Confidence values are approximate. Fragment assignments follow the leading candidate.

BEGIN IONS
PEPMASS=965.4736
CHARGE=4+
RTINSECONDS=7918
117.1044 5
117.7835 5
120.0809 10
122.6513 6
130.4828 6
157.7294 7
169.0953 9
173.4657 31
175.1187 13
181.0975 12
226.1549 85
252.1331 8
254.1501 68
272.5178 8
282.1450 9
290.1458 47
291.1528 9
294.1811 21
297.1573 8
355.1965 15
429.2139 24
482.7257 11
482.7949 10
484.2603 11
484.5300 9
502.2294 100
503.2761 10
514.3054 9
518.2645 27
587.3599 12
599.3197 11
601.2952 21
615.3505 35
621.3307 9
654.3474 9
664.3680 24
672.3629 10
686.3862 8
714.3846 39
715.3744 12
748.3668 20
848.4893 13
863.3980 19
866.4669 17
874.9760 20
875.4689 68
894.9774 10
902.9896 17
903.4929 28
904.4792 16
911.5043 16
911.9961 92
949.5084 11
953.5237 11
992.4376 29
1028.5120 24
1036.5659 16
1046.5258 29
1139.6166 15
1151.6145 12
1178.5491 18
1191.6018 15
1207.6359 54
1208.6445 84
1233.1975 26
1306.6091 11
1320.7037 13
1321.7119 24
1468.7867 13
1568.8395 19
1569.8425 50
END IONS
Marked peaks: 502.2294 -> y4; 290.1458 -> y2; 992.4376 -> y8; 1046.5258 -> b11; 518.2645 -> internal-PPPPE; 1028.5120 -> b11-H2O; 294.1811 -> internal-PVP; 601.2952 -> y5; 748.3668 -> y6; 863.3980 -> y7; 1178.5491 -> y10; 175.1187 -> y1; 1306.6091 -> y11; 120.0809 -> immonium F
Hits: {"LFGTSPATEAAPPPPEPVPAAEGPATVQSVEDFVPDDR": 0.90}
Calculated monoisotopic mass: 3857.8636 Da
Backbone bonds with an ion: 10 of 37
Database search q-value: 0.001
From protein: Rab-like protein 6 (RABL6, Q3YEC7)
Residues: 361-398
Species: Homo sapiens
Order not fixed by the main ion series: L1-A11, P12-V27, S29-V30, P35-D36

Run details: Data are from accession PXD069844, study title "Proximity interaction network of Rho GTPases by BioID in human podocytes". Sample species: Homo sapiens. The sample: material: immortalized podocytes, streptavidin pulldown. Cleaved with trypsin. MS/MS acquired on Orbitrap Fusion.